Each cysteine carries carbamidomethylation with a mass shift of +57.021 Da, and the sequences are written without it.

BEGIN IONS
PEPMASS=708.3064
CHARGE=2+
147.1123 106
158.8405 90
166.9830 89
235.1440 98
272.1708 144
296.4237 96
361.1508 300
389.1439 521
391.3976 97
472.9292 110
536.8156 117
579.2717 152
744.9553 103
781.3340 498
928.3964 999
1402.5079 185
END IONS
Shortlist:
  (-17.03)-QNYVFSDCFPR 99%
PTMs: cyclisation to pyroglutamate on the N-terminus
Calculated monoisotopic mass: 1414.5976 Da
Intensity explained: 71%
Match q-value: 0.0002
Protein match: ANK_REP_REGION domain-containing protein (CELE_F45F2.10, Q22974)
Residues: 426-436
Taxon: Caenorhabditis elegans
Neutral mass: 1414.598 Da
Ions assigned: {"y2": 272.1708, "y4": 579.2717, "y6": 781.3340, "y7": 928.3964, "b3": 389.1439, "a3": 361.1508}

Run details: The origin of the sample is Caenorhabditis elegans. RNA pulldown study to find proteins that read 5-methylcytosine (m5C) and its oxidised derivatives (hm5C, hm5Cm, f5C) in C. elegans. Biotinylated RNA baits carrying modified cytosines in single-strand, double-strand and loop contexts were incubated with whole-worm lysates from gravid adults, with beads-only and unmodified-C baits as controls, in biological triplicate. The sample: material: whole worm lysate, RNA bait pulldown; time: gravid adult; medium: NGM plates with E. coli HB101. Digest: trypsin. Mass spectrometer used: Q Exactive. Note that fragments of known charge are reported as if singly charged.